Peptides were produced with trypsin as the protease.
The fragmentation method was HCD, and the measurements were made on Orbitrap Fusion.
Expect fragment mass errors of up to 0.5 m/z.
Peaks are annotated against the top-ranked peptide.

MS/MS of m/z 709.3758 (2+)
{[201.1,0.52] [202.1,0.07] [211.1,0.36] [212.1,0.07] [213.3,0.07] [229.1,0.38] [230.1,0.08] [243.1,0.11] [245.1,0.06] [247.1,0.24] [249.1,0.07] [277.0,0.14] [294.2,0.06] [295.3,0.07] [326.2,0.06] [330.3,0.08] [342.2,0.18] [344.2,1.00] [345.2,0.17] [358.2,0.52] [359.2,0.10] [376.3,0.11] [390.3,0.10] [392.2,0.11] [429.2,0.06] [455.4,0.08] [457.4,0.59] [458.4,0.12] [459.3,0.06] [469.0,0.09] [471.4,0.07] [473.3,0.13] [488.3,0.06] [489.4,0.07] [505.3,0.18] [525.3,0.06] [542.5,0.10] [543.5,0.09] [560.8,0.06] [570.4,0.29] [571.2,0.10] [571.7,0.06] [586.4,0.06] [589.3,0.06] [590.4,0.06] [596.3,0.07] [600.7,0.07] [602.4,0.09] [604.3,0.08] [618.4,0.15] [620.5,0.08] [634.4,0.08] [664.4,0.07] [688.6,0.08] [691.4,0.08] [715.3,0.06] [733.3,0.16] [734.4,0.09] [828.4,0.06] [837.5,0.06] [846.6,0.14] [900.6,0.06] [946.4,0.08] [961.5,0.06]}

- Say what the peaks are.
  m/z 344.2: y3
m/z 457.4: b4
m/z 201.1: a2
m/z 358.2: b3
m/z 229.1: b2
m/z 211.1: b2-18
m/z 570.4: b5
m/z 247.1: y2
m/z 733.3: b6
m/z 846.6: b7
m/z 473.3: y4
m/z 458.4: b4 13C
m/z 571.2: b5 13C
m/z 359.2: b3 13C
m/z 734.4: b6 13C
m/z 455.4: y4-18
m/z 330.3: a3
m/z 961.5: y8
m/z 326.2: y3-18
m/z 429.2: a4

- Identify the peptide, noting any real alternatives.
  DIEVLYLVEPID
Probability correct: 0.99

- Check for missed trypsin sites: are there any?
  Count: 0.

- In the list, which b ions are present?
  b2, b3, b4, b5, b6 and b7.

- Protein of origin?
  Heat shock protein 90-5, chloroplastic (HSP90-5, Q9SIF2), residues 558 to 569; it is shared, with other genes numbering 2.

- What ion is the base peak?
  Peak at m/z 344.2, assigned y3: the last 3 residues (PID), charge 1+.